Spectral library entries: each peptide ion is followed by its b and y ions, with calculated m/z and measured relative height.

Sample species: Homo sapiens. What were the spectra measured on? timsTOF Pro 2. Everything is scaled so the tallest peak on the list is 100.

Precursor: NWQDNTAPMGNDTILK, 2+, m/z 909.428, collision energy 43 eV
301.130 61 b2
429.188 38 b3
544.215 41 b4
589.356 27 y5
658.258 26 b5
703.398 36 y6
759.306 47 b6
760.420 43 y7
830.343 33 b7
891.460 25 y8
988.513 100 y9
1058.436 25 b9
1059.550 21 y10
1160.598 31 y11
1274.641 45 y12
1389.668 37 y13

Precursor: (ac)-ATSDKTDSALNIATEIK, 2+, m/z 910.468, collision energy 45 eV
260.197 100 y2
561.324 56 y5
674.408 63 y6
788.451 87 y7
848.363 97 b8
901.535 32 y8
919.400 31 b9
972.572 15 y9
1032.484 95 b10
1146.527 54 b11
1259.611 22 b12
1560.739 16 b15
1673.823 7 b16

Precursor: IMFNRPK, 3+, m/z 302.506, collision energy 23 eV
244.166 22 y2
396.713 19 y6++
400.267 13 y3
514.310 71 y4
661.378 100 y5
759.397 2 b6

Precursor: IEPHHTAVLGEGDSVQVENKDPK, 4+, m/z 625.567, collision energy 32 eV
244.166 100 y2
443.233 67 b8++
658.328 81 y12++
678.831 46 b13++
730.373 95 y6
786.389 33 b7
807.902 75 y15++
829.441 47 y7
857.436 63 y16++
885.444 20 b17++
885.458 37 b8
998.542 56 b9
1056.568 33 y9

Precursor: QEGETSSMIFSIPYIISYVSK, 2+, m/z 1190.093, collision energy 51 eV
444.173 74 b4
496.277 15 y4
545.220 100 b5
583.309 62 y5
632.252 70 b6
696.393 53 y6
719.284 7 b7
850.325 7 b8
963.409 46 b9
972.540 74 y8
1069.593 65 y9
1182.677 47 y10
1197.509 38 b11
1416.777 64 y12
1570.709 37 b14

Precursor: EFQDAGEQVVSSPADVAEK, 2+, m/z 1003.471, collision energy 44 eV
347.193 64 y3
405.177 100 b3
520.204 95 b4
561.288 44 y5
591.241 97 b5
632.325 28 y6
648.262 91 b6
729.378 60 y7
777.305 65 b7
816.410 74 y8
903.442 75 y9
905.364 74 b8
1002.510 58 y10
1004.432 94 b9
1101.579 51 y11
1103.500 59 b10
1190.532 49 b11
1229.637 55 y12
1358.680 9 y13
1415.701 34 y14

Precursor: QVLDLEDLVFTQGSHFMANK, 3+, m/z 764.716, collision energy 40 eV
332.193 34 y3
341.218 45 b3
417.700 55 y7++
446.211 52 y8++
456.245 59 b4
463.233 44 y4
510.240 56 y9++
560.764 45 y10++
610.302 62 y5
634.298 61 y11++
683.832 42 y12++
698.372 44 b6
740.374 24 y13++
747.361 73 y6
797.888 27 y14++
813.399 25 b7
834.393 16 y7
862.409 100 y15++
891.414 37 y8
915.457 38 b16++
918.951 69 y16++
926.483 17 b8
976.465 46 y17++
1019.473 32 y9
1025.551 40 b9
1033.007 26 y18++
1073.517 20 b19++
1082.541 48 y19++
1120.520 34 y10
1172.620 22 b10
1267.589 40 y11
1366.657 53 y12
1401.726 31 b12

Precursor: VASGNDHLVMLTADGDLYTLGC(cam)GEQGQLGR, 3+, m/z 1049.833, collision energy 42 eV
315.166 88 b4
345.224 32 y3
502.733 51 y9++
530.305 100 y5
531.243 60 y10++
587.785 60 y11++
638.309 65 y12++
658.363 6 y6
712.846 70 b14++
719.841 43 y13++
741.356 66 b15++
776.383 57 y14++
787.406 29 y7
794.379 38 b8
798.870 77 b16++
844.427 77 y8
855.412 49 b17++
893.448 36 b9
936.943 71 b18++
987.467 58 b19++
1004.458 31 y9
1005.963 50 y19++
1024.488 37 b10
1044.009 84 b20++
1061.479 55 y10
1062.505 70 y20++
1072.520 51 b21++
1128.025 60 y21++
1137.572 32 b11
1152.535 52 b22++
1174.563 41 y11
1245.567 36 b24++
1275.611 56 y12
1309.597 51 b25++
1338.107 43 b26++

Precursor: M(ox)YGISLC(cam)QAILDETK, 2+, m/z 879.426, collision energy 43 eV
311.106 70 b2
368.127 94 b3
377.203 49 y3
481.212 62 b4
492.230 100 y4
568.244 72 b5
605.314 47 y5
681.328 33 b6
718.398 63 y6
789.435 64 y7
841.358 44 b7
917.494 42 y8
969.417 39 b8
1040.454 96 b9
1077.525 18 y9
1153.538 42 b10
1190.609 50 y10
1266.622 25 b11
1277.641 30 y11
1381.649 85 b12
1447.746 24 y13
1611.739 7 b14

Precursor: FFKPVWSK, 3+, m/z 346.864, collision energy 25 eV
234.145 36 y2
420.224 63 y3
423.239 37 b3
519.293 51 y4
520.292 6 b4
616.345 100 y5
744.440 21 y6